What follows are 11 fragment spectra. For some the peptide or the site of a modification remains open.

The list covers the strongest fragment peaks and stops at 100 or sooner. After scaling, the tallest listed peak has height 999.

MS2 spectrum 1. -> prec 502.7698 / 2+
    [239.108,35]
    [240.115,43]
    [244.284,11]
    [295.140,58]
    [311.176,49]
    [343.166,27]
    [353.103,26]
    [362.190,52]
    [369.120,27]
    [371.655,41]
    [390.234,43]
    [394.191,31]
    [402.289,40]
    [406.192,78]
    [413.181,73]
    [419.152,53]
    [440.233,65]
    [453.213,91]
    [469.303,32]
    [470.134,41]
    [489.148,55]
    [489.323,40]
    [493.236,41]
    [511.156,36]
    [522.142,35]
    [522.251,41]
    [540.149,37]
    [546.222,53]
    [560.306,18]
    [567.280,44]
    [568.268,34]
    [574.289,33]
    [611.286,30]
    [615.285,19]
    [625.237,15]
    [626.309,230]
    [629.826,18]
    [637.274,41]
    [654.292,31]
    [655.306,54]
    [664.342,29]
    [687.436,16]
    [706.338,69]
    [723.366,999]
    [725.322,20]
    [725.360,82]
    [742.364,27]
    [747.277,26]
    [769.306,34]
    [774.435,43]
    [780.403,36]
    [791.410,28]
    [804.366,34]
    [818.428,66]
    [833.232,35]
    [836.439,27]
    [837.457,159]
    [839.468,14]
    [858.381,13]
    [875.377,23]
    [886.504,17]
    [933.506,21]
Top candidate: APLPWQHR
Assignment confidence: 75%
Matched peaks: {"723.366": "y5", "626.309": "y4", "706.338": "y5-NH3", "440.233": "y3", "362.190": "y5++", "836.439": "y6", "933.506": "y7"}

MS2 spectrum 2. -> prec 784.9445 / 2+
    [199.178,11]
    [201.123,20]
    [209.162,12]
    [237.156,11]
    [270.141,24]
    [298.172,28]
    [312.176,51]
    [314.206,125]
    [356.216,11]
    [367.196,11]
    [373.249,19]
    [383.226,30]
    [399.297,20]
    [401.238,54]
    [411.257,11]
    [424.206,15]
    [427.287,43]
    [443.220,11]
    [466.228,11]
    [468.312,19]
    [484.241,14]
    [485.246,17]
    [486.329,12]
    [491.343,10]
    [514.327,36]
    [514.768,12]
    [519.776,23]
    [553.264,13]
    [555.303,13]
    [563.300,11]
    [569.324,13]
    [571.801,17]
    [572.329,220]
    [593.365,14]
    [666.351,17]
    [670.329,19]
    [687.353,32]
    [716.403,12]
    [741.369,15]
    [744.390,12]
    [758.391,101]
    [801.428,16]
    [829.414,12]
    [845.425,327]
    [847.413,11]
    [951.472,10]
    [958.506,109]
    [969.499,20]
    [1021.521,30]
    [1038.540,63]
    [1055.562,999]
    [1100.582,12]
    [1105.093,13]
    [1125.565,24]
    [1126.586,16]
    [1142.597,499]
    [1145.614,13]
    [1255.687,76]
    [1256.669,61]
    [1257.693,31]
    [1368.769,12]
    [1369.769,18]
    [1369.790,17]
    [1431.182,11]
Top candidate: no confident match

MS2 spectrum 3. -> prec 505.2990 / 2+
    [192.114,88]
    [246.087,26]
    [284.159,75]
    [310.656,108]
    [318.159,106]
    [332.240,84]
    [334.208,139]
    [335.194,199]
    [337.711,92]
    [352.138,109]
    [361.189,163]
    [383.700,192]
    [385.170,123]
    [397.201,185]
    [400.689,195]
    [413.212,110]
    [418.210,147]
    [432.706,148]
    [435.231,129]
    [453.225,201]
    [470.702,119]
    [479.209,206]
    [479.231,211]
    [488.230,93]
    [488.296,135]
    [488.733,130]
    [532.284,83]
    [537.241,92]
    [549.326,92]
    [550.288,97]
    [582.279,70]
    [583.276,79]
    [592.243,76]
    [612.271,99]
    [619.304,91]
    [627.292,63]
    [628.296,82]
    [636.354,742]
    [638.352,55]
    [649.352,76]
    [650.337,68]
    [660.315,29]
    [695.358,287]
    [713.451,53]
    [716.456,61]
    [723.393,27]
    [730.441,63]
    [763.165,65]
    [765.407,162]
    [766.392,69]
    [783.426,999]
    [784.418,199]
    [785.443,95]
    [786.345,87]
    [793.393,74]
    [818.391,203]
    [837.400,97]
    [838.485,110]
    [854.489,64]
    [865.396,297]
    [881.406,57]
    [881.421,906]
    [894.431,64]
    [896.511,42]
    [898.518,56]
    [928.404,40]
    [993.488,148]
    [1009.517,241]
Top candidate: LIFSTITSK
Assignment confidence: 90%
Molecular formula: C47H80N10O14
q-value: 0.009
Matched peaks: {"783.426": "y7", "636.354": "y6", "335.194": "y3", "383.700": "y7-NH3++", "549.326": "y5", "896.511": "y8"}

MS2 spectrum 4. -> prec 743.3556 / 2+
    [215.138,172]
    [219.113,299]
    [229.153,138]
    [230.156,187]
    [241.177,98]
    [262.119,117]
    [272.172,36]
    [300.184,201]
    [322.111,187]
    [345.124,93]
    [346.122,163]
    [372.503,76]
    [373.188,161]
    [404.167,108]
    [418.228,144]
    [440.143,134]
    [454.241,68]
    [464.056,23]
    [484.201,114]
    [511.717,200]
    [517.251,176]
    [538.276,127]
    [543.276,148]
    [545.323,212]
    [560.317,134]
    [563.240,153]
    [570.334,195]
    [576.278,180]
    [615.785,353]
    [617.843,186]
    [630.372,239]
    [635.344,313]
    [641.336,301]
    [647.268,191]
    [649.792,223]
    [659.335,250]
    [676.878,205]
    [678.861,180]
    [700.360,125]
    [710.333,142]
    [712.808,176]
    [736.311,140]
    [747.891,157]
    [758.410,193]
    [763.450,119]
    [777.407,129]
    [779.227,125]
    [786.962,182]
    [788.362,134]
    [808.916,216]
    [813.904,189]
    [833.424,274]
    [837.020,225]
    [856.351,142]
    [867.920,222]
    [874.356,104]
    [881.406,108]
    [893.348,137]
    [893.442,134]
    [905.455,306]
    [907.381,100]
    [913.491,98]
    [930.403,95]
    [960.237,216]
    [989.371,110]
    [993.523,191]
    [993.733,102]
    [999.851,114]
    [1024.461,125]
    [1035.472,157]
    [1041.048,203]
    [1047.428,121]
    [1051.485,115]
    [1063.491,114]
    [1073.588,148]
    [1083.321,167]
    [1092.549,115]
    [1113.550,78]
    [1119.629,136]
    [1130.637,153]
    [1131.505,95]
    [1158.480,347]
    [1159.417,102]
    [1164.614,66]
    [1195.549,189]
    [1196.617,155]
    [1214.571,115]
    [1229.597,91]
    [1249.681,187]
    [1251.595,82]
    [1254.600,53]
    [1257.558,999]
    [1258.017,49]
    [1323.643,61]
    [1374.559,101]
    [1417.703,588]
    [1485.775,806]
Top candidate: no confident match

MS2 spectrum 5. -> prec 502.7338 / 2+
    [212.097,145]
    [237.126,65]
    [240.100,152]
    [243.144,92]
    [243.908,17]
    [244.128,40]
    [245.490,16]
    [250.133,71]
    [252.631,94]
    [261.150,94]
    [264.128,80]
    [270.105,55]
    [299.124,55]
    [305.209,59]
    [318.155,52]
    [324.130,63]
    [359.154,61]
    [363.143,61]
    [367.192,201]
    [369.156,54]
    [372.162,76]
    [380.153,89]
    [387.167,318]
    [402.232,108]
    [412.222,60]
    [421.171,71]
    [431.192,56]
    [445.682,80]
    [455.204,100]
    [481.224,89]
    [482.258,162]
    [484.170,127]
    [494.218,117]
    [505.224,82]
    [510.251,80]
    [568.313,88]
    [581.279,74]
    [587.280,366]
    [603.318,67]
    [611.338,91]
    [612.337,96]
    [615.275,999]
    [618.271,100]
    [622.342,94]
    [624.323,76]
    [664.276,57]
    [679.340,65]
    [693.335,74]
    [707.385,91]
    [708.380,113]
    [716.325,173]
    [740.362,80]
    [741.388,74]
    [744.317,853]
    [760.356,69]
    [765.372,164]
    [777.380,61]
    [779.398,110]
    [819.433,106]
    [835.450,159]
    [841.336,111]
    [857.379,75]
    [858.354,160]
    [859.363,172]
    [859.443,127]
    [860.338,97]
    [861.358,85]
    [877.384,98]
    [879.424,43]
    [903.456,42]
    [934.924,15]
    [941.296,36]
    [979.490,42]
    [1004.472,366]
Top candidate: no confident match

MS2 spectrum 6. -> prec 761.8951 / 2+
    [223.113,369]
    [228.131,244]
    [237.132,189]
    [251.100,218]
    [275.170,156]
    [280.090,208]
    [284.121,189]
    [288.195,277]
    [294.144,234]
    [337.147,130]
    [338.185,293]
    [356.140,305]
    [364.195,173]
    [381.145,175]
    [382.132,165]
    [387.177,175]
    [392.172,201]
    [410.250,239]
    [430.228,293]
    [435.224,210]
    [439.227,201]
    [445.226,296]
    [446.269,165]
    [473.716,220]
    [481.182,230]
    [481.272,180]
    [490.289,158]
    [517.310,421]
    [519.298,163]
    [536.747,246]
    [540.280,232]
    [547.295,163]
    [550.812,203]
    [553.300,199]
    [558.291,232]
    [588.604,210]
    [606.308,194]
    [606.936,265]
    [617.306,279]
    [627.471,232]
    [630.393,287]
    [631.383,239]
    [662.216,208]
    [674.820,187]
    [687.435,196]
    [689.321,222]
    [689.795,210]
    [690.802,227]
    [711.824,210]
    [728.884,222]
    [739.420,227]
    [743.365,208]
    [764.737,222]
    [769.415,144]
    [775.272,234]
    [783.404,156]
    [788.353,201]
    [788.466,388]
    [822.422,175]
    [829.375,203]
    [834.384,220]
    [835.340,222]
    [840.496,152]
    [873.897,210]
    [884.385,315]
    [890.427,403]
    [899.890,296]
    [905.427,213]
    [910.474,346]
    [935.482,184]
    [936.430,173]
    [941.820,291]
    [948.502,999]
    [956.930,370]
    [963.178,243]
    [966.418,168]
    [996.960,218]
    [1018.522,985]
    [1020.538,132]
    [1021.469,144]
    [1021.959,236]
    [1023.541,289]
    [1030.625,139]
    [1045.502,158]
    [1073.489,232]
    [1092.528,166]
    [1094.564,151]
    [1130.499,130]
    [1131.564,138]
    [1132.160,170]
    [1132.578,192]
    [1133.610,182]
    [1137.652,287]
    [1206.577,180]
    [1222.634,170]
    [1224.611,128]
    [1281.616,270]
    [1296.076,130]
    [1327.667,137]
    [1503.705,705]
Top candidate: no peptide assigned

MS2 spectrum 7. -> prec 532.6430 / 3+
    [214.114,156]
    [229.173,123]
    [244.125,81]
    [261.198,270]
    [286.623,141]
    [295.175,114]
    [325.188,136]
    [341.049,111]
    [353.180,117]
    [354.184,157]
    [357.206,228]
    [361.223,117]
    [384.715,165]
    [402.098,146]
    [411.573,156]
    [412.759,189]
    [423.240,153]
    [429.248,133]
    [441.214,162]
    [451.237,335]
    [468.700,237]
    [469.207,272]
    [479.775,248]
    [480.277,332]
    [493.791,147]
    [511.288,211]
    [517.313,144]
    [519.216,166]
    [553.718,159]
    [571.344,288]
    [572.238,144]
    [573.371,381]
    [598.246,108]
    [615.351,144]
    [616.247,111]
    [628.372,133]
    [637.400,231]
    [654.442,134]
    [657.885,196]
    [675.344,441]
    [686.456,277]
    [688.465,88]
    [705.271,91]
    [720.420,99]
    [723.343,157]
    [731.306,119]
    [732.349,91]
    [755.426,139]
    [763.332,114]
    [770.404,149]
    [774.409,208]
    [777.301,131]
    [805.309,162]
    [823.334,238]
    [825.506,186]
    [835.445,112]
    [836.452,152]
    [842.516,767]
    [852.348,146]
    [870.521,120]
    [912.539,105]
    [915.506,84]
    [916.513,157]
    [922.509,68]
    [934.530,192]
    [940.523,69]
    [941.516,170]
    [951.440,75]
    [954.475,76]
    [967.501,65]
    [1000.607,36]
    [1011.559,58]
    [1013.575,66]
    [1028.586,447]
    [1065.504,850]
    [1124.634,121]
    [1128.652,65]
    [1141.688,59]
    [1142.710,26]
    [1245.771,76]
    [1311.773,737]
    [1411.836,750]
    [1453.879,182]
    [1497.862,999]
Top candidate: no confident match

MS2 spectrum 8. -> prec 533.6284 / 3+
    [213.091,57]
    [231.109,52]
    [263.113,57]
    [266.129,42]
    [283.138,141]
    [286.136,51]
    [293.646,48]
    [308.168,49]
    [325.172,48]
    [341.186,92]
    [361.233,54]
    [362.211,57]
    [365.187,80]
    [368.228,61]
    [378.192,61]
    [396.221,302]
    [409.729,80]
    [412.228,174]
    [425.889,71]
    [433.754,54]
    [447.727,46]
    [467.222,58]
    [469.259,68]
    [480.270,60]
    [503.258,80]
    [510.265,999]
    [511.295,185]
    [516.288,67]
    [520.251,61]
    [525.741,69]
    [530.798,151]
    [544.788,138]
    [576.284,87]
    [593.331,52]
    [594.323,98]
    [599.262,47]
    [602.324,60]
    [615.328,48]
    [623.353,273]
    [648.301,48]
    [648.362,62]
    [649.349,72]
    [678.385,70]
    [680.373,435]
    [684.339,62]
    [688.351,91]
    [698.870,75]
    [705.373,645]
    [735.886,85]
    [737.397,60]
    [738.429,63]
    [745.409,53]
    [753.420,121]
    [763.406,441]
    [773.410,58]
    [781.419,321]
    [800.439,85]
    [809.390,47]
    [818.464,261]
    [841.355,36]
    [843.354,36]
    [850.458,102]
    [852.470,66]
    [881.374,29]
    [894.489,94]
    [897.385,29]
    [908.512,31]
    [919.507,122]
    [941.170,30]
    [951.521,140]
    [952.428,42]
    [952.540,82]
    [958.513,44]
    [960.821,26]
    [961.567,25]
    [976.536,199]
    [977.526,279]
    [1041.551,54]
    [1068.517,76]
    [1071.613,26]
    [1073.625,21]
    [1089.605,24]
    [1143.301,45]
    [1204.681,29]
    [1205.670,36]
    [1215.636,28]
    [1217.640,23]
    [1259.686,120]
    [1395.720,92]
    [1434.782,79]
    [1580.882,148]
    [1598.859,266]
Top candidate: no confident match

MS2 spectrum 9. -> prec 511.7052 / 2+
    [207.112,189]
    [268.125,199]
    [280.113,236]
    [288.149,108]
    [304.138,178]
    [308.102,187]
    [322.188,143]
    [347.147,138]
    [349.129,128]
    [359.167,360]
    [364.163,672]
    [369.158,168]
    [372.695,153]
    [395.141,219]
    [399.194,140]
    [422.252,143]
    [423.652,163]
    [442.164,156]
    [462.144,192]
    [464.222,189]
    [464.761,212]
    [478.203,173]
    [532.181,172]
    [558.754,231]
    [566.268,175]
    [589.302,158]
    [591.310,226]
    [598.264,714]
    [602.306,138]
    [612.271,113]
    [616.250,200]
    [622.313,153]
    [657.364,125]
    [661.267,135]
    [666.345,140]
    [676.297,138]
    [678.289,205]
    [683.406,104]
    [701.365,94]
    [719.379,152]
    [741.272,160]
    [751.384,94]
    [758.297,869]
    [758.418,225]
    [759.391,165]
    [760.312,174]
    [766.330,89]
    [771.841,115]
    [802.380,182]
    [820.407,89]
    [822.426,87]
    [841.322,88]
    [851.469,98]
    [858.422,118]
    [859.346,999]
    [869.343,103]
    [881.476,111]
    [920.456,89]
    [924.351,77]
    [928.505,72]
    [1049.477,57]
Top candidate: YTC[Carbamidomethyl]SFC[Carbamidomethyl]GK
Assignment confidence: 80%
Matched peaks: {"859.346": "y7", "758.297": "y6", "598.264": "y5", "364.163": "y3", "395.141": "internal C[Carbamidomethyl]SF", "741.272": "y6-NH3", "841.322": "y7-H2O"}

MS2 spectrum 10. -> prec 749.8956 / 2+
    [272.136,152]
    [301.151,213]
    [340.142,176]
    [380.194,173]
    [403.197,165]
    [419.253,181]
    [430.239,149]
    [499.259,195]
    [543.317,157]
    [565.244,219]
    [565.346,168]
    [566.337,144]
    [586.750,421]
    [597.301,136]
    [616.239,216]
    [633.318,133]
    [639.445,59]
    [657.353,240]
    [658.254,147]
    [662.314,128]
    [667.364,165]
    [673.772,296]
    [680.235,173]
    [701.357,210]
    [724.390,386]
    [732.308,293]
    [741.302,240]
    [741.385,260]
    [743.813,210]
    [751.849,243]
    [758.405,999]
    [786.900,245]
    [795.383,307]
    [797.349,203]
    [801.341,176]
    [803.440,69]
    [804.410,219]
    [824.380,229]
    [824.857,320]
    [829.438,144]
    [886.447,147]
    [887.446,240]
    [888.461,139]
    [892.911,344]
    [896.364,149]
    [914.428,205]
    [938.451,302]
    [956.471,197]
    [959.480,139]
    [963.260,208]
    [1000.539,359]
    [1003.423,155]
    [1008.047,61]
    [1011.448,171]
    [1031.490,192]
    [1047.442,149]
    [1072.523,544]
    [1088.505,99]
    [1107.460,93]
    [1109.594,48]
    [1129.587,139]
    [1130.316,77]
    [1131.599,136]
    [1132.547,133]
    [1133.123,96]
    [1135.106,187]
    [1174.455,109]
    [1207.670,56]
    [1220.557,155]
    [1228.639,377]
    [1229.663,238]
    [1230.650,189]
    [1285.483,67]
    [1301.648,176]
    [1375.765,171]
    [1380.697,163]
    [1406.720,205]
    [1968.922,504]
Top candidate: RNVLGMSQFAFTK
Assignment confidence: 30%
Matched peaks: {"758.405": "b7", "1228.639": "y11", "741.385": "y6", "886.447": "b8", "1129.587": "y10", "959.480": "y8"}

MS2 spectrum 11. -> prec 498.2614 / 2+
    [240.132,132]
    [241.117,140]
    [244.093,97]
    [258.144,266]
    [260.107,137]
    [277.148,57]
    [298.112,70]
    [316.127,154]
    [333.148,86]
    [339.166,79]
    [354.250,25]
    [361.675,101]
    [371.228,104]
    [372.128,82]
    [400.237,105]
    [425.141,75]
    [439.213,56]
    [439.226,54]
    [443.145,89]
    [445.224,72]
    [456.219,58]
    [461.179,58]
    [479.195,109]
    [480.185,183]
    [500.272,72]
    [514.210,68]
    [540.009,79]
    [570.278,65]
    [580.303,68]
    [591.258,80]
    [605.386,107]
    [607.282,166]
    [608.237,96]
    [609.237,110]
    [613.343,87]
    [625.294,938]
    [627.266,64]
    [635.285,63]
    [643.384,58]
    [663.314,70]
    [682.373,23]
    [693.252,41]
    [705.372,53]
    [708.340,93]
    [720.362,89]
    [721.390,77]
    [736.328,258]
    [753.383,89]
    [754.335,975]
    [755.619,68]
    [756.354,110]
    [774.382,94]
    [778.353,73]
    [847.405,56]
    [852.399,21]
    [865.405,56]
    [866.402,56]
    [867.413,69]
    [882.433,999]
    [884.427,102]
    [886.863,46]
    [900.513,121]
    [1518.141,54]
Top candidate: IKEWYEK
Assignment confidence: 90%
Molecular formula: C48H70N10O13
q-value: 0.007
Matched peaks: {"882.433": "y6", "754.335": "y5", "625.294": "y4", "258.144": "y2-H2O", "736.328": "y5-H2O", "607.282": "y4-H2O", "316.127": "internal EW", "371.228": "b3", "720.362": "b5", "866.402": "y6-NH3 isotope", "439.213": "y3", "865.405": "y6-NH3"}

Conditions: Taxonomy: Mus musculus. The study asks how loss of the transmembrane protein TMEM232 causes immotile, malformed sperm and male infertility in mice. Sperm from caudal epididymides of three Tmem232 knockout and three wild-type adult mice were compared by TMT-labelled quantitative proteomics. Digestion was done with trypsin. Acquired on timsTOF Pro. These are deconvoluted peaks, so an ion of higher charge, the precursor included, can appear at its 1+ m/z.